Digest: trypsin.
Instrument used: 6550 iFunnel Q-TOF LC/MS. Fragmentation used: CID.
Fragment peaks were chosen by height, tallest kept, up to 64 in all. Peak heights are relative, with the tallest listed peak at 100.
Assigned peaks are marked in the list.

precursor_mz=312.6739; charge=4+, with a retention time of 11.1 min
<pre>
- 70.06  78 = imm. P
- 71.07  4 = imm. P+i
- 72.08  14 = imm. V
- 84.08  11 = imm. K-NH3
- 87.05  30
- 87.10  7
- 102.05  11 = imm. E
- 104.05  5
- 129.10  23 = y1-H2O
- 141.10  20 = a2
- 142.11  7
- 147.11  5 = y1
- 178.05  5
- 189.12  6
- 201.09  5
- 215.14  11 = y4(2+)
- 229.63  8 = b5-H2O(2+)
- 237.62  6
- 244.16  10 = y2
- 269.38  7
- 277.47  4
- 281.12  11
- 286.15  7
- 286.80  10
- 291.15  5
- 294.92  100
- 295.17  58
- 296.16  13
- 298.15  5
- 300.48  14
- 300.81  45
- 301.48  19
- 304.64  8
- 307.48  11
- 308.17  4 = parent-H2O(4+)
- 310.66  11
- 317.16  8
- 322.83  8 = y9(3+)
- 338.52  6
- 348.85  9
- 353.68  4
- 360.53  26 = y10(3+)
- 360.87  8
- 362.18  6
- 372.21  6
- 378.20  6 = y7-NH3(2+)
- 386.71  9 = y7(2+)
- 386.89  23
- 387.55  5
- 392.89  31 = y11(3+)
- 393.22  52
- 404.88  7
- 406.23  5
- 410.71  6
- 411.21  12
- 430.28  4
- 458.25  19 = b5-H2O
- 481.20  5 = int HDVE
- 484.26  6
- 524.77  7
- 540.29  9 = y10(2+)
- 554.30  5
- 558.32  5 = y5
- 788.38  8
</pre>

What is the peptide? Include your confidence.
APLGHDVEGKPK
Certainty: 0.99
Next best: none

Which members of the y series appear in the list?
y1, y2, y4, y5, y7, y9, y10 and y11.